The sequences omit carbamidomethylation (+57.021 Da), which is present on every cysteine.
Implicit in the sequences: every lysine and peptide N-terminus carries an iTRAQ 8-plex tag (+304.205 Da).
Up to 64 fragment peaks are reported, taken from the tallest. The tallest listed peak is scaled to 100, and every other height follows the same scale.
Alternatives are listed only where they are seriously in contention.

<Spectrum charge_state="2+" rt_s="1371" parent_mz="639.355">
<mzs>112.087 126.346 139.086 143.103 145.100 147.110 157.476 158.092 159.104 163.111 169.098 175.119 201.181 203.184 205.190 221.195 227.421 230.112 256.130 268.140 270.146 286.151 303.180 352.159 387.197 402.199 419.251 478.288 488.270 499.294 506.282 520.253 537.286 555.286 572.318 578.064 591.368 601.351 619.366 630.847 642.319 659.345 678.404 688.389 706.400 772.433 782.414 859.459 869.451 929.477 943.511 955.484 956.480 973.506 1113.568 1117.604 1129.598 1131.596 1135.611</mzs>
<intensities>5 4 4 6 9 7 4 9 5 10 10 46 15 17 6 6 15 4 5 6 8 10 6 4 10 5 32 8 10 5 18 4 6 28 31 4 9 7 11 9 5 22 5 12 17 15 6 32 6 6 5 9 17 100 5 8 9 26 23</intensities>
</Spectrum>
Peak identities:
- 175.119: y1 +R
- 303.180: y2 +Q
- 572.318: y5 +PAT
- 659.345: y6 +S
- 772.433: y7 +L
- 859.459: y8 +S
- 419.251: b1 +N
- 506.282: b2 +S
- 619.366: b3 +L
- 706.400: b4 +S
- 158.092: y1-NH3
- 286.151: y2-NH3
- 387.197: y3-NH3
- 555.286: y5-NH3
- 642.319: y6-NH3
- 488.270: b2-H2O
- 601.351: b3-H2O
- 688.389: b4-H2O
- 478.288: a2
- 591.368: a3
- 678.404: a4
- 630.847: precursor-NH3++
- 169.098: internal PA
- 230.112: internal TQ
- 256.130: internal SPA
- 270.146: internal PAT
- 112.087: immonium R-NH3
Interpretation: NSLSPATQR
How sure: 0.99
Alternatives: n/a
Modifications: only the fixed ones | Monoisotopic mass: 1276.7042 Da | Cleavages seen: 6 of 8 | Neutral mass: 1276.695 Da

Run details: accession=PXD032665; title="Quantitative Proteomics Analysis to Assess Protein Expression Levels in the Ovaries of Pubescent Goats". The sample was obtained from Capra hircus. Recorded for this sample: strain: Anhui white goat; material: ovary; itraq mix: prepubertal and pubertal ovaries. Proteolytic enzyme: trypsin. The instrument used was Q Exactive HF.